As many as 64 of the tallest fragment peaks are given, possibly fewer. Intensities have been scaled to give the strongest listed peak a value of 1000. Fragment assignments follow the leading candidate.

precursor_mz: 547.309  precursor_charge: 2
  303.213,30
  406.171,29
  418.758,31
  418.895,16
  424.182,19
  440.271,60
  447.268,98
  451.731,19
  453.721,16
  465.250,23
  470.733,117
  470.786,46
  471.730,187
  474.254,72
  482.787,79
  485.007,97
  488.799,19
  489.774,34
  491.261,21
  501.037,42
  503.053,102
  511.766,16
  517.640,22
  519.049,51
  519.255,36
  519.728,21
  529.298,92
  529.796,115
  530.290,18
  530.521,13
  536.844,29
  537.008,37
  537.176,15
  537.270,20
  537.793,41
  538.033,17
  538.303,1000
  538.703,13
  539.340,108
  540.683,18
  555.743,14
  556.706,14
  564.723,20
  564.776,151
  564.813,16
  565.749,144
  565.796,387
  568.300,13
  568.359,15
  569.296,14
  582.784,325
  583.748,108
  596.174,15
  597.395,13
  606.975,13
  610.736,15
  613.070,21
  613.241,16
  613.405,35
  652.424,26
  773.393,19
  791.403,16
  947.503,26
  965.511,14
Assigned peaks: 303.213 [y2] | 418.758 [y7++] | 424.182 [b5-H2O] | 440.271 [y3] | 447.268 [y8++] | 465.250 [b9-H2O++] | 474.254 [b9++] | 482.787 [y9++] | 537.270 [b6-H2O] | 538.303 [precursor-H2O++] | 539.340 [y4] | 652.424 [y5] | 773.393 [b8-H2O] | 791.403 [b8] | 947.503 [b9]
Match: EAGPSIVHRK, 99%
Modifications: none
Molecular formula: C47H80N16O14
Explained intensity: 38%
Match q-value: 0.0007
Precursor neutral mass: 1092.603 Da

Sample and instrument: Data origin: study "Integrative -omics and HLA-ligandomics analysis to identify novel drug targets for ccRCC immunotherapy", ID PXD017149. The sample was obtained from Homo sapiens. Experimental condition: material: tumor tissue; clinical group: clear cell renal cell carcinoma; extract: HLA class I peptides (W6/32 immunoprecipitation). No enzymatic digestion preceded the measurement of these peptides. Instrument: LTQ Orbitrap; fragmentation: CID.